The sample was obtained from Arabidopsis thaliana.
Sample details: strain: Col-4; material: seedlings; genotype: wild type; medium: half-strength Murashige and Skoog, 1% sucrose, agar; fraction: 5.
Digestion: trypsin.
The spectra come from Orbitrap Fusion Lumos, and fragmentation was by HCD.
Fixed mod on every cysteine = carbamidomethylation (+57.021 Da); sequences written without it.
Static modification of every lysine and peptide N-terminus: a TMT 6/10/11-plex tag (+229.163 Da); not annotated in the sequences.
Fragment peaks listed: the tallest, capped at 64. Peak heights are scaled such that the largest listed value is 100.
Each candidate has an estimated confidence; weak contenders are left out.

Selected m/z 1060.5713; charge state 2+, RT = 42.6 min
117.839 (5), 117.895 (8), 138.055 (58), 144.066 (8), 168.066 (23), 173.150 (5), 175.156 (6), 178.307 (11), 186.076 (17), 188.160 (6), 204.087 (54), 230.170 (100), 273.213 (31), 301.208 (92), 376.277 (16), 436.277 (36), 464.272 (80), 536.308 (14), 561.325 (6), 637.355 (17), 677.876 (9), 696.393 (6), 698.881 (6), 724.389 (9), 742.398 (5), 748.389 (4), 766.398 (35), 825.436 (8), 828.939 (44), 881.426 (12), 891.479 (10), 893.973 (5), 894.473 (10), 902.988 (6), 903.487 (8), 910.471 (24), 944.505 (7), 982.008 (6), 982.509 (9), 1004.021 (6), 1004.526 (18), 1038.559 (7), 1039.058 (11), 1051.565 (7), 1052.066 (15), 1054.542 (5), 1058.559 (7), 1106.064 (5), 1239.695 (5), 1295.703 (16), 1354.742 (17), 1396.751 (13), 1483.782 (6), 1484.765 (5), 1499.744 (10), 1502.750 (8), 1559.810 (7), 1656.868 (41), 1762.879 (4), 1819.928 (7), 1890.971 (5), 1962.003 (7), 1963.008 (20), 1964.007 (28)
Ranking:
#1 AYPYTGKDETCK (99%)
Explained intensity: 63% | Observed mass: 2119.128 Da | Order taken from the database: G6-K7
Labelled peaks: cleaved tag = 230.170 | b1 = 301.208 | b2 = 464.272 | y10²⁺ = 828.939 | y10 = 1656.868 | a2 = 436.277 | y4 = 766.398 | a1 = 273.213 | y11²⁺ = 910.471 | y3 = 637.355 | b8 = 1354.742 | y1 = 376.277 | y7 = 1295.703 | precursor-NH3²⁺ = 1052.066 | y2 = 536.308 | y8 = 1396.751 | y5 = 881.426 | int. PYTGKD = 891.479 | b4 = 724.389 | b8²⁺ = 677.876 | b5 = 825.436 | y9 = 1559.810 | y11 = 1819.928 | precursor-H2O²⁺ = 1051.565 | a4 = 696.393 | y8²⁺ = 698.881 | b9 = 1483.782 | b3 = 561.325 | b9²⁺ = 742.398 | y4-H2O = 748.389